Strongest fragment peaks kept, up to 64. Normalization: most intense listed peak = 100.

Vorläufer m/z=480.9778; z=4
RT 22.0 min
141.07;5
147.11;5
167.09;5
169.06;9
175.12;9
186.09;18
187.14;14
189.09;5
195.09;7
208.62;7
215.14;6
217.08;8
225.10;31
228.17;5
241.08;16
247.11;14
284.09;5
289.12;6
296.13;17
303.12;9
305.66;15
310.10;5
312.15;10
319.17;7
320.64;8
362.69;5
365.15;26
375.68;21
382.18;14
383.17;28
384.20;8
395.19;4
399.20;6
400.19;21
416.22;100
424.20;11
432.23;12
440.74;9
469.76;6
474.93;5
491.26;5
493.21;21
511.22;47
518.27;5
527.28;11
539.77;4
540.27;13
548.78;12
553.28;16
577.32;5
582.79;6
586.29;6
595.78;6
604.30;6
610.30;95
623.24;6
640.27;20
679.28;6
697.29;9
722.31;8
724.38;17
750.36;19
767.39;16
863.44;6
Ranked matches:
1. HSASQEGQDTIR[+0.9840]GHPGSR 90%
PTMs: citrullination on R12 | Formula: C76H121N29O30 | Mass error: -0.7 ppm | Explained intensity: 75% | Protein match: Filaggrin (FLG, P20930) | Protein's organism: Homo sapiens | Observed mass: 1919.882 Da | Stretches of unproven order: H1-S2, G16-S17
Explained peaks: 175.12 -> y1 | 319.17 -> y3 | 416.22 -> y4 | 208.62 -> y4^2 | 553.28 -> y5 | 610.30 -> y6 | 305.66 -> y6^2 | 767.39 -> y7 | 440.74 -> y8^2 | 491.26 -> y9^2 | 548.78 -> y10^2 | 225.10 -> b2 | 296.13 -> b3 | 383.17 -> b4 | 511.22 -> b5 | 640.27 -> b6 | 320.64 -> b6^2 | 697.29 -> b7 | 399.20 -> y4-NH3 | 750.36 -> y7-NH3 | 375.68 -> y7-NH3^2 | 863.44 -> y8-NH3 | 432.23 -> y8-NH3^2 | 539.77 -> y10-H2O^2 | 540.27 -> y10-NH3^2 | 365.15 -> b4-H2O | 493.21 -> b5-H2O | 247.11 -> b5-H2O^2 | 623.24 -> b6-NH3 | 679.28 -> b7-H2O | 167.09 -> int GH-CO | 186.09 -> int GQ | 187.14 -> int TI-CO | 189.09 -> int DT-CO | 195.09 -> int GH | 215.14 -> int TI | 217.08 -> int DT

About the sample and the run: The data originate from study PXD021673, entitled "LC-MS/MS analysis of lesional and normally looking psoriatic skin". The sample was taken from Homo sapiens. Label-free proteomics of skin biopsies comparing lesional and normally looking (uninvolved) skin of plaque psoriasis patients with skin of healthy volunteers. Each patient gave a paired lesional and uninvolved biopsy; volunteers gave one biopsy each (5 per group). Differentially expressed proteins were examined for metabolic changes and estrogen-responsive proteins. Sample details: material: healthy skin; clinical group: healthy volunteer. For digestion, trypsin was used. Instrument used: Q Exactive. Fragmentation used: HCD.